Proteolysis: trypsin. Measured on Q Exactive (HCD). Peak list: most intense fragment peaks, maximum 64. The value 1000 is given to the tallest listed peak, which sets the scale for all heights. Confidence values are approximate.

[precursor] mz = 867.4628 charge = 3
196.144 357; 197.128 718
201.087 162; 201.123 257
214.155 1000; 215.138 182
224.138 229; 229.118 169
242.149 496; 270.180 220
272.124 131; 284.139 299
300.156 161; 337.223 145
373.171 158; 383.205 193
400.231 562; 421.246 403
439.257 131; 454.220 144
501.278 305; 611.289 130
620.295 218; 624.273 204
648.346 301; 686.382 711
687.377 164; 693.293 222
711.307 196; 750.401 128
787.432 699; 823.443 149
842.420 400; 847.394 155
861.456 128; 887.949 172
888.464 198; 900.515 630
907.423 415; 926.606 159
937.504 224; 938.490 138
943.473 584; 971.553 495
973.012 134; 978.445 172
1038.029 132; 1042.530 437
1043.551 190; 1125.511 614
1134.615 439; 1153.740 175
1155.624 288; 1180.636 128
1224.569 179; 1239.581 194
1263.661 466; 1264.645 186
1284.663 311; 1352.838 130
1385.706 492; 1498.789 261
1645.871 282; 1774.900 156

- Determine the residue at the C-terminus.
  Arginine (R).

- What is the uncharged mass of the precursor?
  2599.367 Da, where the mass equals 3 times (m/z − 1.00728).

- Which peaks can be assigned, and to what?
  m/z 197.13: int(LT-H2O)
m/z 201.09: int(AE)
m/z 201.12: int(VT)
m/z 214.16: a2
m/z 215.14: int(LT)
m/z 224.14: b2-H2O
m/z 229.12: int(VE)
m/z 242.15: b2
m/z 272.12: int(AEA)
m/z 300.16: int(EAV)
m/z 337.22: b3-H2O
m/z 373.17: int(TAEA)
m/z 383.21: y3-NH3
m/z 400.23: y3
m/z 439.26: b4-NH3
m/z 501.28: y4
m/z 648.35: y5
m/z 823.44: y13²⁺
m/z 842.42: y6
m/z 861.46: precursor-H2O³⁺
m/z 887.95: y14²⁺
m/z 937.50: y15²⁺
m/z 938.49: b9-NH3
m/z 943.47: y7
m/z 973.01: y16²⁺
m/z 1042.53: y8
m/z 1155.62: y9
m/z 1284.66: y10
m/z 1385.71: y11
m/z 1498.79: y12
m/z 1645.87: y13
m/z 1774.90: y14

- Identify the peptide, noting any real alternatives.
  - QILTAEAVEFLTELVTH(+57.02)FTPQR 0.90

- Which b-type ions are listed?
  b2.

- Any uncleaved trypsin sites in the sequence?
  None were missed.